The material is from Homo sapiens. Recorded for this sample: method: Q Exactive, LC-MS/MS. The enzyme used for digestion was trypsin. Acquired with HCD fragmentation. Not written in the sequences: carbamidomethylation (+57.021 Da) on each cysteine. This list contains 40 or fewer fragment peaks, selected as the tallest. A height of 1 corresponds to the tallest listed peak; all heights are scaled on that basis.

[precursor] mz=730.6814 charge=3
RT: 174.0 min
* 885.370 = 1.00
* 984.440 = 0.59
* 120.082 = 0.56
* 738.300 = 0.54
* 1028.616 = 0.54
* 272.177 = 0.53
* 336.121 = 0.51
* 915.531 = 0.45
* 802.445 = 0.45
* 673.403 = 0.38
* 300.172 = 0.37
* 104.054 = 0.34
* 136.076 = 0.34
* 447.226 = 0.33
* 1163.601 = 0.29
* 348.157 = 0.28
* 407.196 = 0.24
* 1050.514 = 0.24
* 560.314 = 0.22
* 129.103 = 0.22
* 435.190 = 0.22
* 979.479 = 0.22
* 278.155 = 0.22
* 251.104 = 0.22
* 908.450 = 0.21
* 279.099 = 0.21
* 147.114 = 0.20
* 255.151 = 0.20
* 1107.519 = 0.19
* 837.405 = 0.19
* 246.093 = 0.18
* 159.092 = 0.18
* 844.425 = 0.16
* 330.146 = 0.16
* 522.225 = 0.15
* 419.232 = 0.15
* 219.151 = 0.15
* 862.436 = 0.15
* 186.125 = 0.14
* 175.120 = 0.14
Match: PSYVLSGSAMNVVFSEDEMK [firm]
Precursor error: +9.3 ppm
Share of listed intensity explained: 53%
Bonds covered: 12 of 19
Source protein: Carbamoyl-phosphate synthase [ammonia], mitochondrial (CPS1, P31327)
Species: Homo sapiens
Residues the ladder does not order: P1-Y3, S6-A9, M10-N11, S15-E16
Fragment ions: y1 +K (147.114) | y2 +M (278.155) | y3 +E (407.196) | y4 +D (522.225) | y6 +SE (738.300) | y7 +F (885.370) | y8 +V (984.440) | b3 +PSY (348.157) | b4 +V (447.226) | b5 +L (560.314) | b9 (862.436) | b11 +MN (1107.519) | y1-H2O (129.103) | b3-H2O (330.146) | b9-H2O (844.425) | a4 (419.232) | internal MN (246.093) | internal SY (251.104) | immonium M (104.054) | immonium F (120.082) | immonium Y (136.076)